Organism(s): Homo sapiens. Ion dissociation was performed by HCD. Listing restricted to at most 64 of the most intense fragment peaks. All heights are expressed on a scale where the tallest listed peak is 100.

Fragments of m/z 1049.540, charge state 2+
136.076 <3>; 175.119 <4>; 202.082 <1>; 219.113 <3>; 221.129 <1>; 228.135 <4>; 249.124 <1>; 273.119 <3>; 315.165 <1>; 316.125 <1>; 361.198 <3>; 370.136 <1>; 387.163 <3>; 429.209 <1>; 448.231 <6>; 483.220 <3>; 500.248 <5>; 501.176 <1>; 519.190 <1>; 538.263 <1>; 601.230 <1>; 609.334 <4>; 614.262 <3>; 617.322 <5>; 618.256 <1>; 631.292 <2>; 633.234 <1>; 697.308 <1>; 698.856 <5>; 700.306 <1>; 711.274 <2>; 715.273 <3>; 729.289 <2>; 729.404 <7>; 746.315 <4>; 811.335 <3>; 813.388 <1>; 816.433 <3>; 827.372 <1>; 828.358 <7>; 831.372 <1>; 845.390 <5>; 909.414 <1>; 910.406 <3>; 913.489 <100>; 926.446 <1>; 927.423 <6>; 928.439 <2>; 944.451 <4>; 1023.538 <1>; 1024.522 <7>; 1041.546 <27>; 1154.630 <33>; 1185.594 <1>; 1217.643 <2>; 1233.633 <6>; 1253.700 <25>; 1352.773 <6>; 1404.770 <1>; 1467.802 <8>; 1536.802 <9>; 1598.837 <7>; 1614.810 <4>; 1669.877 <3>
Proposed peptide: LNSNAMDVVLQPSPALSWR - 99%
Elemental formula: C92H148N26O28S
Theoretical neutral mass: 2097.0677 Da
Share of listed intensity explained: 80%
Source protein: Lysosomal alpha-glucosidase (GAA, P10253)
Precursor neutral mass: 2097.065 Da
Stretches of unproven order: L1-N2, P14-L16
Fragment assignments: 175.12 y1, 202.08 int. NS, 228.14 b2, 273.12 int. SNA, 315.17 b3, 316.13 int. NSN, 361.20 y2, 387.16 int. NSNA, 429.21 b4, 448.23 y3, 483.22 b5-NH3, 500.25 b5, 614.26 b6-NH3, 631.29 b6, 729.29 b7-NH3, 729.40 y6, 746.32 b7, 816.43 y7, 827.37 b8-H2O, 828.36 b8-NH3, 845.39 b8, 913.49 y8, 926.45 b9-H2O, 927.42 b9-NH3, 944.45 b9, 1023.54 y9-H2O, 1024.52 y9-NH3, 1041.55 y9, 1154.63 y10, 1185.59 b11, 1253.70 y11, 1352.77 y12, 1467.80 y13, 1598.84 y14, 1669.88 y15